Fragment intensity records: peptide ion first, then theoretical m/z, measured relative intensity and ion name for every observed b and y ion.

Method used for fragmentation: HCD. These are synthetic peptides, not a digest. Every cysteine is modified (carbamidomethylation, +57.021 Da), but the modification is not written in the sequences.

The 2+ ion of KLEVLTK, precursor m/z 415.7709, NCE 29
147.113(40) y1; 242.186(7) b2; 248.160(47) y2;
361.245(25) y3; 371.229(5) b3; 460.313(19) y4;
470.297(10) b4; 583.381(13) b5; 589.356(62) y5;
684.429(12) b6; 702.440(100) y6

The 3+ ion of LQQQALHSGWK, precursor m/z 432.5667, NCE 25
147.113(68) y1; 242.150(89) b2; 477.246(41) y4;
527.775(100) y9^2; 569.304(23) b5; 591.804(59) y10^2;
614.305(48) y5; 727.389(17) y6; 798.426(24) y7

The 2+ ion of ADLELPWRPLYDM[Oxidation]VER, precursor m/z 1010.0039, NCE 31
175.119(36) y1; 300.155(14) b3; 429.198(27) b4;
542.282(4) b5; 550.265(37) y4; 739.366(9) y11^2;
795.909(52) y12^2; 916.972(100) y14^2; 974.485(19) y15^2;
981.515(13) b8; 1038.492(12) y8; 1354.715(4) b11;
1469.742(35) b12

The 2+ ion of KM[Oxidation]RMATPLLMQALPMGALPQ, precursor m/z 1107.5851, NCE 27
147.076(7) y1; 244.129(78) y2; 357.213(13) y3;
694.864(6) b12^2; 713.365(36) y7; 735.364(6) b6;
751.406(16) b13^2; 826.449(5) y8; 865.453(5) b15^2;
893.964(7) b16^2; 897.486(8) y9; 929.482(45) b17^2;
945.501(4) b8; 986.024(100) b18^2; 1058.585(5) b9;
1189.625(5) b10; 1317.684(6) b11; 1388.721(7) b12;
1479.806(4) y14; 1501.805(42) b13; 1857.957(5) b17;
1971.041(22) b18

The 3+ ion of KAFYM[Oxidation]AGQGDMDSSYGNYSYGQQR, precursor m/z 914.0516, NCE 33
175.119(20) y1; 200.139(4) b2; 303.178(18) y2;
347.208(15) b3; 431.236(9) y3; 488.258(60) y4;
510.271(13) b4; 651.321(53) y5; 657.307(7) b5;
666.273(5) b12^2; 728.344(10) b6; 738.353(100) y6;
785.365(7) b7; 901.416(47) y7; 913.424(9) b8;
1015.459(30) y8; 1072.481(92) y9; 1085.472(11) b10;
1235.544(29) y10; 1322.576(16) y11; 1331.539(6) b12;
1409.608(9) y12

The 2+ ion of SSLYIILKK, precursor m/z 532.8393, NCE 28
147.113(14) y1; 175.071(25) b2; 275.208(14) y2;
288.155(19) b3; 388.292(13) y3; 389.265(5) y6^2;
445.807(47) y7^2; 451.219(14) b4; 489.323(20) y8^2;
501.376(31) y4; 564.303(9) b5; 614.460(55) y5;
677.387(7) b6; 777.523(100) y6; 790.471(2) b7;
890.607(35) y7; 977.639(4) y8

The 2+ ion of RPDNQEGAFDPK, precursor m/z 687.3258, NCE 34
147.113(16) y1; 244.166(100) y2; 254.161(6) b2;
359.193(1) y3; 369.188(16) b3; 370.670(1) b6^2;
399.180(1) b7^2; 434.699(1) b8^2; 483.231(2) b4;
506.261(1) y4; 611.290(2) b5; 634.320(1) y6;
740.332(5) b6; 797.354(5) b7; 868.391(8) b8;
1005.464(1) y9; 1015.459(6) b9; 1130.486(95) b10

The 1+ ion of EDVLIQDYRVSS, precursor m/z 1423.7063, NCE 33
193.082(1) y2; 245.077(5) b2; 344.145(21) b3;
448.251(4) y4; 457.229(17) b4; 570.313(5) b5;
611.315(100) y5; 698.372(2) b6; 726.342(4) y6;
813.399(2) b7; 854.400(3) y7; 967.484(2) y8;
976.462(1) b8; 1080.568(3) y9; 1132.563(8) b9;
1179.637(44) y10; 1231.632(1) b10; 1294.664(5) y11;
1318.664(4) b11

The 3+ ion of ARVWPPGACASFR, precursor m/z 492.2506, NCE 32
175.119(36) y1; 228.146(6) b2; 257.150(13) b4^2;
305.677(17) b5^2; 320.647(6) y5^2; 327.214(7) b3;
382.714(10) b7^2; 409.219(25) y3; 433.203(15) y8^2;
480.257(36) y4; 481.729(29) y9^2; 513.293(100) b4;
640.287(39) y5; 711.324(18) y6; 764.420(25) b7;
768.346(40) y7; 835.457(12) b8; 865.398(45) y8

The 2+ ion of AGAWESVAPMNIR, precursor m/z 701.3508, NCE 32
129.066(3) b2; 175.119(7) y1; 200.103(6) b3;
288.203(3) y2; 386.182(11) b4; 402.246(2) y3;
515.225(10) b5; 533.286(2) y4; 601.803(1) y10^2;
602.257(3) b6; 630.339(66) y5; 701.376(100) y6;
800.445(26) y7; 887.477(70) y8; 1016.519(43) y9;
1202.599(4) y10; 1273.636(1) y11; 1330.657(1) y12

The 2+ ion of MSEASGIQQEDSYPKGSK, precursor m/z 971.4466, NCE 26
147.113(3) y1; 219.080(3) b2; 234.145(3) y2;
291.166(26) y3; 348.122(11) b3; 419.159(12) b4;
506.192(4) b5; 516.314(100) y5; 563.213(11) b6;
676.297(30) b7; 679.377(3) y6; 718.854(9) y13^2;
762.370(29) y14^2; 766.409(31) y7; 797.889(34) y15^2;
804.356(15) b8; 862.410(29) y16^2; 881.436(25) y8;
898.394(4) b17^2; 905.926(12) y17^2; 932.414(10) b9;
1010.479(19) y9; 1061.457(9) b10; 1138.537(27) y10;
1176.484(17) b11; 1266.596(52) y11; 1379.680(9) y12;
1426.579(14) b13; 1436.702(24) y13; 1523.734(12) y14

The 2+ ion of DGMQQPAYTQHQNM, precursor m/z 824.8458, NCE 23
150.058(1) y1; 173.056(1) b2; 264.101(2) y2;
304.096(12) b3; 392.160(2) y3; 432.155(24) b4;
529.219(8) y4; 545.243(4) y9^2; 560.213(47) b5;
609.272(4) y10^2; 657.266(6) b6; 657.277(6) y5;
673.301(10) y11^2; 693.299(1) b12^2; 728.303(6) b7;
738.822(3) y12^2; 750.320(6) b13^2; 758.325(23) y6;
767.332(1) y13^2; 891.367(11) b8; 921.388(11) y7;
992.414(6) b9; 992.425(6) y8; 1089.478(100) y9;
1120.473(1) b10; 1217.537(9) y10; 1257.532(1) b11;
1345.595(1) y11; 1385.590(1) b12

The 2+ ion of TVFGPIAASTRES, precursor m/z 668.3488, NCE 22
106.050(1) y1; 201.123(34) b2; 235.092(2) y2;
348.192(11) b3; 391.194(2) y3; 405.213(12) b4;
466.246(23) y9^2; 492.241(4) y4; 494.757(11) y10^2;
502.266(1) b5; 551.306(2) b11^2; 568.291(100) y11^2;
579.273(13) y5; 615.350(3) b6; 615.828(6) b12^2;
617.825(2) y12^2; 650.310(24) y6; 686.387(4) b7;
721.348(18) y7; 757.424(2) b8; 834.432(2) y8;
844.456(1) b9; 931.484(23) y9; 945.504(1) b10;
988.506(22) y10; 1101.605(1) b11; 1135.574(26) y11

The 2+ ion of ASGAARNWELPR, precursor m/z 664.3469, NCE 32
159.076(6) b2; 175.119(37) y1; 216.098(15) b3;
272.172(45) y2; 287.135(14) b4; 358.172(6) b5;
385.256(79) y3; 472.223(5) b9^2; 485.764(9) y7^2;
521.283(4) y8^2; 556.802(3) y9^2; 577.291(4) b11^2;
585.312(8) y10^2; 628.316(9) b7; 628.828(4) y11^2;
700.378(18) y5; 814.421(40) y6; 943.438(100) b9;
1041.559(2) y8; 1056.522(58) b10; 1153.575(16) b11